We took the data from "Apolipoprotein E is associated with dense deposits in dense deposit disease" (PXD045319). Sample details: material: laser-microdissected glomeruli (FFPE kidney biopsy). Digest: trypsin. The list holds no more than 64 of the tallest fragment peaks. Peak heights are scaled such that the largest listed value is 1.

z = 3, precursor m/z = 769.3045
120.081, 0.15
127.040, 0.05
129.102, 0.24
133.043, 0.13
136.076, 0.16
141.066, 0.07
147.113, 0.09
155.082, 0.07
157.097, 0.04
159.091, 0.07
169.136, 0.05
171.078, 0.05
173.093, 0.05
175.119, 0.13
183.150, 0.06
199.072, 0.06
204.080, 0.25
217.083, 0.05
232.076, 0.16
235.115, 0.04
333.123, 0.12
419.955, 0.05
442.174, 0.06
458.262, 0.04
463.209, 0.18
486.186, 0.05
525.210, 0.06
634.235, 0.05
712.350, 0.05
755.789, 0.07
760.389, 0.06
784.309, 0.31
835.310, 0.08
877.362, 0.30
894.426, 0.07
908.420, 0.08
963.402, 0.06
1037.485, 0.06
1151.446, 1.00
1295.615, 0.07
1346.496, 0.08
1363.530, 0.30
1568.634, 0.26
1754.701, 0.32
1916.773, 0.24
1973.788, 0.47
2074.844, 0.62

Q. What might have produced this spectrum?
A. C(+57.02)ATGYWGFPN(+0.98)C(+57.02)RPC(+57.02)DC(+57.02)GAR
Confidence: high, 98%
Lower-ranked matches: -

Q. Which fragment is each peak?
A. immonium F = 120.081; a1 = 133.043; immonium Y = 136.076; int(AT-18) = 155.082; immonium W = 159.091; int(AT) = 173.093; y1 = 175.119; a2 = 204.080; b2 = 232.076; b3 = 333.123; y4 = 463.209; y12^2 = 755.789; y13^2 = 784.309; y7 = 835.310; y14^2 = 877.362; y9 = 1151.446; y11-17 = 1346.496; y11 = 1363.530; b13 = 1568.634; y15 = 1916.773; y16 = 1973.788; y17 = 2074.844

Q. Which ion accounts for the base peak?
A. The ion observed at m/z 1151.446 is y9. It represents the last 9 residues (CRPCDCGAR), charge 1+.

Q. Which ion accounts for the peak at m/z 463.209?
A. m/z 463.209 is identified as y4, representing the last 4 residues (CGAR), charge 1+.